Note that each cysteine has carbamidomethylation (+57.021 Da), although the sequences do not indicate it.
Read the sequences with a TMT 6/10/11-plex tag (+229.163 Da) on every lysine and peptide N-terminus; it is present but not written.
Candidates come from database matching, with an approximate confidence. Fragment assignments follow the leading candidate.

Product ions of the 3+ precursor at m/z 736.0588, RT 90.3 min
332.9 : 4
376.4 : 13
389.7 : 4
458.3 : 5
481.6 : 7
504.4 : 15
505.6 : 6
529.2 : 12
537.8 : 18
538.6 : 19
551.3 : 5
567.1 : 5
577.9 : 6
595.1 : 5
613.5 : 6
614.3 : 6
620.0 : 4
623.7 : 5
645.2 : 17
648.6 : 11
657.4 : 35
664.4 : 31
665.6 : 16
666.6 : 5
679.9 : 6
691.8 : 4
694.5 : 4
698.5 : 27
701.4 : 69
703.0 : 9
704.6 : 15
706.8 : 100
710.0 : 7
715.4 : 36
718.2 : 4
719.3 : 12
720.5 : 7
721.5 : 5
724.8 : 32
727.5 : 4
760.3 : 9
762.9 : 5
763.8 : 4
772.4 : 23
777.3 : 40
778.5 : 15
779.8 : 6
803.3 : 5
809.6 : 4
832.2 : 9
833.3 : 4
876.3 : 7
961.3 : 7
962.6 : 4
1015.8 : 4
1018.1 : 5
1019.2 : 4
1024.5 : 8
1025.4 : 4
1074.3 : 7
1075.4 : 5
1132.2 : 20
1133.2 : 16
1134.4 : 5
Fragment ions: y(1) (376.4), y(2) (504.4), y(7)++ (537.8), y(8)++ (595.1), y(3) (664.4), b(4)-H2O (701.4), b(11)++ (715.4), b(4) (719.3), b(4) M+1 (720.5), y(4)-NH3 (760.3), b(12)++ (772.4), y(4) (777.3), y(4) M+1 (778.5), b(5) (832.2), b(5) M+1 (833.3)
What it could be:
1. CTEVLEGNPTVLCQK 99%
Modified residues: only the fixed ones
Error: +0.3 ppm
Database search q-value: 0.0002

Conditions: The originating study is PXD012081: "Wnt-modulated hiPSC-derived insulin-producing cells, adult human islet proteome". The sample derives from Homo sapiens. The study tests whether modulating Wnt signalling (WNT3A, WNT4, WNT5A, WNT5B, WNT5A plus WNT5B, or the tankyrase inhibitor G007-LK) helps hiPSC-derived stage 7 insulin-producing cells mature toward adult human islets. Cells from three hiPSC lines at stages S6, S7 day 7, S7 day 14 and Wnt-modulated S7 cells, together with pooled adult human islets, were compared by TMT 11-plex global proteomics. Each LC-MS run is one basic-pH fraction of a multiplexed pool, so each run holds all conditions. Conditions of this sample: run type: fraction series; material: hiPSC-derived pancreatic endocrine cells and adult pancreatic islets (mixed in TMT pool); extract: basic pH reversed-phase peptide fraction. Protein cleavage by trypsin. Peptides were fragmented with CID and the spectra were recorded on Orbitrap Fusion. Low-resolution MS/MS; allow 0.5 m/z on fragment masses.